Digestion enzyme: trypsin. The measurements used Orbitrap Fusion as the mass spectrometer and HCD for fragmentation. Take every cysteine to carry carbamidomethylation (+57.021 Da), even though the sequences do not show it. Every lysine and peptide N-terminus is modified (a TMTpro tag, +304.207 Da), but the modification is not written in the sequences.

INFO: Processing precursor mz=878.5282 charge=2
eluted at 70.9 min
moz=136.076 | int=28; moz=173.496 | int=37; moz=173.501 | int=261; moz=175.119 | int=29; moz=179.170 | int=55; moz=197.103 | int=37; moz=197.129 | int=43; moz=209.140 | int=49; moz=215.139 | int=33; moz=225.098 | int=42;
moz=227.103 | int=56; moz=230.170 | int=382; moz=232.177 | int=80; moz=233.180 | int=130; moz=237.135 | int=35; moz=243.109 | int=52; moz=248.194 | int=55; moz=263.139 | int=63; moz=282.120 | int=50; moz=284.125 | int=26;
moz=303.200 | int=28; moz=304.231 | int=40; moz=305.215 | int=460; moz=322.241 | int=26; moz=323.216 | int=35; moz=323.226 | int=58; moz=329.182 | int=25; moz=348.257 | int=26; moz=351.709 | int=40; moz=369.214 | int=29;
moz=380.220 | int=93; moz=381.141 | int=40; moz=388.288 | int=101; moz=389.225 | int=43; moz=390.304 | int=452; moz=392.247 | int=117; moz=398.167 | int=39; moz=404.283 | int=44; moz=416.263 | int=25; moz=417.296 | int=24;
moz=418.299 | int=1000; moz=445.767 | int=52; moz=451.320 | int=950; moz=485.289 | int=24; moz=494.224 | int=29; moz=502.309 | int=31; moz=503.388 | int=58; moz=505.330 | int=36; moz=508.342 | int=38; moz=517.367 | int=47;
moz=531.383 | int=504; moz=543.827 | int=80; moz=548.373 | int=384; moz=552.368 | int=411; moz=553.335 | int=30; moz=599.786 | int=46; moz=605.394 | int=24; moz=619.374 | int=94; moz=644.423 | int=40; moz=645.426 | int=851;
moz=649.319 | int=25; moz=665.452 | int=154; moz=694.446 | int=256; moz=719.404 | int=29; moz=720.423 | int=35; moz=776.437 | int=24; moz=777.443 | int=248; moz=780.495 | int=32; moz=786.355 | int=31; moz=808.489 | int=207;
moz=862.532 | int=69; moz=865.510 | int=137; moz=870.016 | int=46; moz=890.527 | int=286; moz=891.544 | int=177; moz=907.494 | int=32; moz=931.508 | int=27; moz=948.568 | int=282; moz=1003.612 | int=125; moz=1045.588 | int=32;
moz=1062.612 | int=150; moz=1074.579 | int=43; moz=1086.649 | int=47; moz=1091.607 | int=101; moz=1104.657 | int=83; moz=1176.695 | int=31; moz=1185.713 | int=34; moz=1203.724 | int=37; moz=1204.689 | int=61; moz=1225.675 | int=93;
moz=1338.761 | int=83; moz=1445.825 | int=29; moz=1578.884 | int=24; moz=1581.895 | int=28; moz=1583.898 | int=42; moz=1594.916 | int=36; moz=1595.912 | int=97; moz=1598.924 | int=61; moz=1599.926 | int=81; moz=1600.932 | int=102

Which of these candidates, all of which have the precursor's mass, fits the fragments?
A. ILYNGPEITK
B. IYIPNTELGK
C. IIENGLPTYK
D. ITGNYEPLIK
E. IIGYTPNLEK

Chosen: A (ILYNGPEITK). In terms of matched b and y ions, the counts are 15 for A, 6 for B, 5 for C, 3 for D and 6 for E.

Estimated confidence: confident, 99%
What each peak is:
| m/z | ion |
|---|---|
| 418.299 | b1 |
| 451.320 | y1 |
| 531.383 | b2 |
| 305.215 | cleaved tag |
| 390.304 | a1 |
| 552.368 | y2 |
| 948.568 | y6 |
| 694.446 | b3 |
| 808.489 | b4 |
| 891.544 | y5 |
| 665.452 | y3 |
| 1062.612 | y7 |
| 865.510 | b5 |
| 1091.607 | b7 |
| 1225.675 | y8 |
| 1338.761 | y9 |
| 1204.689 | b8 |
| 503.388 | a2 |
| 227.103 | internal-PE |
| 870.016 | parent-NH3²⁺ |
| 1074.579 | b7-NH3 |
| 197.129 | internal-IT-H2O |
| 398.167 | internal-NGPE |
| 215.139 | internal-IT |
| 780.495 | a4 |
| 1045.588 | y7-NH3 |
| 1176.695 | a8 |
| 136.076 | imm. Y |
| 284.125 | internal-GPE |
Probable second peptide in the scan: SLNTGIITVQNYGSHVPPK, 3+, precursor 878.50. Ions: b2 505.330, y2 548.373, b3 619.374, y3 645.426, b4 720.423, b5 777.443, b6 890.527, b7 1003.612, b8 1104.657, b9 1203.724, b11 1445.825